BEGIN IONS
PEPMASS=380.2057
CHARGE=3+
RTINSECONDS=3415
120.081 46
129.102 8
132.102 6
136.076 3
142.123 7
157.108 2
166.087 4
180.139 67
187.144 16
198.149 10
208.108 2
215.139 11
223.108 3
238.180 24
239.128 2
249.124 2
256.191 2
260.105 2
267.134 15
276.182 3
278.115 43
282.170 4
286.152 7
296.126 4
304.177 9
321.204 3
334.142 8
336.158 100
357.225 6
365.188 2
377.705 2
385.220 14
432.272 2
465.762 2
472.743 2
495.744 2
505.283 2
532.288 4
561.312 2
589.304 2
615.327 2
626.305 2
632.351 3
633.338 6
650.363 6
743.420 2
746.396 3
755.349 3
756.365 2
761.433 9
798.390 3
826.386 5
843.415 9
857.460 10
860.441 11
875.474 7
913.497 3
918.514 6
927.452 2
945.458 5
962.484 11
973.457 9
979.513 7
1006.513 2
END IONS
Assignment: RFKEANNFL
Chance of being right: 99%
Modified residues: none
Chemical formula: C52H79N15O14
Matched intensity: 17%
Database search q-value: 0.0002
Protein: Large ribosomal subunit protein uL30 (RPL7, P18124)
Precursor neutral mass: 1137.595 Da
Order not shown by the fragments: R1-F2
Labelled peaks: 120.081: imm(F), 860.441: b7, 843.415: b7-NH3, 304.177: b2, 132.102: y1, 632.351: b5, 276.182: a2, 746.396: b6, 615.327: b5-NH3, 561.312: b4, 432.272: b3, 495.744: b8-NH3++, 365.188: b6-NH3++

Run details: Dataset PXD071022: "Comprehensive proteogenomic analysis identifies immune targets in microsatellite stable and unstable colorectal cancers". Organism: Homo sapiens. These peptides were analyzed without prior protease digestion. Instrument | Orbitrap Ascend.